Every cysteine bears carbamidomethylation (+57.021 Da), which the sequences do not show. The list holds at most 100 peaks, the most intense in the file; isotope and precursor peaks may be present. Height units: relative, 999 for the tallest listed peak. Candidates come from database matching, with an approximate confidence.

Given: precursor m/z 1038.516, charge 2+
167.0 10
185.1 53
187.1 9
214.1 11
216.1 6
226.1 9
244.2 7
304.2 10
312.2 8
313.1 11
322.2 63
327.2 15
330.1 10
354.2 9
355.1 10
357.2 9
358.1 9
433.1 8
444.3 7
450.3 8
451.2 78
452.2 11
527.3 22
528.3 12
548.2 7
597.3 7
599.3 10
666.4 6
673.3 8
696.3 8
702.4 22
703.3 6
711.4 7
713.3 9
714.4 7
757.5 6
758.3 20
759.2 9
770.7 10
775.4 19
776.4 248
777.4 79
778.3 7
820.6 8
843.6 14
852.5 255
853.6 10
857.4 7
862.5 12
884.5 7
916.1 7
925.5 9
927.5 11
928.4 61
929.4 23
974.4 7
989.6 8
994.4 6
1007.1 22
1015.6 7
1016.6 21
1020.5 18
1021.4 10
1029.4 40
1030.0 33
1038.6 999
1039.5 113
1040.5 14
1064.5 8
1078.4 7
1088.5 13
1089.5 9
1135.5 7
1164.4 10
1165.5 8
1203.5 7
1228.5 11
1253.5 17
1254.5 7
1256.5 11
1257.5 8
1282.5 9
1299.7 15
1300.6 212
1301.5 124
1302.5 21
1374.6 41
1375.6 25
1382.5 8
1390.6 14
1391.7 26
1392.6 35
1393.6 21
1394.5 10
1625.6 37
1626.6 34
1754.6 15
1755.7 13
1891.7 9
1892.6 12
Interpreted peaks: none made
Top candidate: unknown

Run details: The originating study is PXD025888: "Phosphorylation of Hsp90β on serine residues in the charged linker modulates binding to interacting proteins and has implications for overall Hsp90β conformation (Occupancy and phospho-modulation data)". Organism(s): Homo sapiens. Spectra from Orbitrap Fusion. Low-resolution MS/MS; allow 0.5 m/z on fragment masses.